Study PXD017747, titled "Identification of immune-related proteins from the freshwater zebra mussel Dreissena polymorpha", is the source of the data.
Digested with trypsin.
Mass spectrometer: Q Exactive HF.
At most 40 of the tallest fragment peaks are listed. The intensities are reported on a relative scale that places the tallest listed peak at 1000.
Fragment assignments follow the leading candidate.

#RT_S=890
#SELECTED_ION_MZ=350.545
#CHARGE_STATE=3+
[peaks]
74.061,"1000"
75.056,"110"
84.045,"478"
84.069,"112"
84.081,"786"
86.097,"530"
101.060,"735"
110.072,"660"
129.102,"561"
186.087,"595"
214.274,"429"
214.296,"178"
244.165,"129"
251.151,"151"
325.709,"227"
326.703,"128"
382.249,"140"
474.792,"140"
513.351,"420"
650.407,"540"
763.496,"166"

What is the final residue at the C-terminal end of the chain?
Lysine, i.e. K.

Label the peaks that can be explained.
ion	m/z
y1++	74.06
imm. Q-NH3	84.05
imm. K-NH3	84.08
imm. L/I	86.10
imm. H	110.07
y1-H2O	129.10
GQ internal	186.09
y2	244.17
LH internal	251.15
y5++	325.71
y6++	382.25
y8++	474.79
y4	513.35
y5	650.41
y6	763.50

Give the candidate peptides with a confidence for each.
1) TGQLHIRPK (prob. 99%)

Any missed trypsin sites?
Zero.

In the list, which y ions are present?
y1, y2, y4, y5, y6 and y8.